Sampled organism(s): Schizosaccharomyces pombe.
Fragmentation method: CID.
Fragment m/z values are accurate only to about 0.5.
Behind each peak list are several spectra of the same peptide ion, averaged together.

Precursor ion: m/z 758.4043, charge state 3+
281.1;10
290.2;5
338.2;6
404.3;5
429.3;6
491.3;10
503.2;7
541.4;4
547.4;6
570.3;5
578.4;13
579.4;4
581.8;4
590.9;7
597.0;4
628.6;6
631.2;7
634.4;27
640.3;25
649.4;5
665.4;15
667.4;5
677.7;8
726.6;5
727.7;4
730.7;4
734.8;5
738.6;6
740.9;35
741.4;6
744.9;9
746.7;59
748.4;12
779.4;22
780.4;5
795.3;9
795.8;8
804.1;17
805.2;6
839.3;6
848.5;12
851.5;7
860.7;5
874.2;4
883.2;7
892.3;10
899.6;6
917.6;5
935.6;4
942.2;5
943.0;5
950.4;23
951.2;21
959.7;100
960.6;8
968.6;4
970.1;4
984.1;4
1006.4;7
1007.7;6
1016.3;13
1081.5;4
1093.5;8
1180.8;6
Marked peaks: 290.2: y2; 404.3: y3; 491.3: y4; 578.4: y5; 665.4: y6; 779.4: y7; 1006.4: y9; 1093.5: y10; 547.4: y10^2+; 597.0: y11^2+; 804.1: y15^2+; 860.7: y16^2+; 959.7: y18^2+; 1016.3: y19^2+; 667.4: b6; 968.6: b9; 541.4: b10^2+; 1180.8: b11; 590.9: b11^2+; 634.4: b12^2+; 748.4: b14^2+; 848.5: b16^2+; 935.6: b18^2+; 892.3: b17^2+ or y8; 579.4: y5 M+1; 780.4: y7 M+1
Candidate: EILPTLTSIIVSNLNSSSNDR
Assignment confidence: 0.99
Competing matches: none found
Formula: C96H165N27O36
Protein match: eIF-2-alpha kinase activator gcn1 (gcn1, Q10105)
Taxon: Schizosaccharomyces pombe
Order taken from the database: E1-I2, P4-T5, T7-I9, N13-L14, D20-R21